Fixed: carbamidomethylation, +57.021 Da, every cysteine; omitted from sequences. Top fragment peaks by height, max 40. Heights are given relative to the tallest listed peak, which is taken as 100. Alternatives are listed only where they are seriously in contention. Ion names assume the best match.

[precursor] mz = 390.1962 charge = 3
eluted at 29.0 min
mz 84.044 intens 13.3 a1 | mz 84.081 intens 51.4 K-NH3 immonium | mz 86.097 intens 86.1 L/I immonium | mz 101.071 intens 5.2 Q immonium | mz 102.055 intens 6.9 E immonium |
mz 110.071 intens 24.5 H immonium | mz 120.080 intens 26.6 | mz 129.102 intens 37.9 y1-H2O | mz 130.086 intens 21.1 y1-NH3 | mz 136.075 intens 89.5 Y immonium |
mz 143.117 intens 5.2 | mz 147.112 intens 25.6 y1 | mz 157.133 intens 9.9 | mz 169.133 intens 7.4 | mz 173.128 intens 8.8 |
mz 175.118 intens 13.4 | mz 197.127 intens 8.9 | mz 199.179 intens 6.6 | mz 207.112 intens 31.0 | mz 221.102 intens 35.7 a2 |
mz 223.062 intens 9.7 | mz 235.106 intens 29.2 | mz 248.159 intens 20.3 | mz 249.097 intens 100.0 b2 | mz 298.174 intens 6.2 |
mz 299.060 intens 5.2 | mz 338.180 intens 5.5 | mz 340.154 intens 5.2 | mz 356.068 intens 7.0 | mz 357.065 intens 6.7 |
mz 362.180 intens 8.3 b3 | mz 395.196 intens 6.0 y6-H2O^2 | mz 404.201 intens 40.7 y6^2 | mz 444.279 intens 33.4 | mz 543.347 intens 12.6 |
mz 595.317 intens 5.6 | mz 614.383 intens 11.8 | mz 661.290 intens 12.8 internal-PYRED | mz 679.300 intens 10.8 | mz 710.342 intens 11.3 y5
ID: [-17.0265]-QHIPYREDK
Posterior probability: 0.99
Next best: n/a
Mass error: -0.4 ppm; Explained intensity: 67%; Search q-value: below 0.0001; From protein: Casein kinase I isoform alpha (CSNK1A1, A0A671VKD2); Position in protein: 171-179

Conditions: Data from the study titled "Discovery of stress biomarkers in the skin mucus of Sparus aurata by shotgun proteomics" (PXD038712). The specimen is from Sparus aurata. Recorded for this sample: material: skin mucus; treatment: hypoxia. Protease for the digest: trypsin. Analysis was carried out on Q Exactive.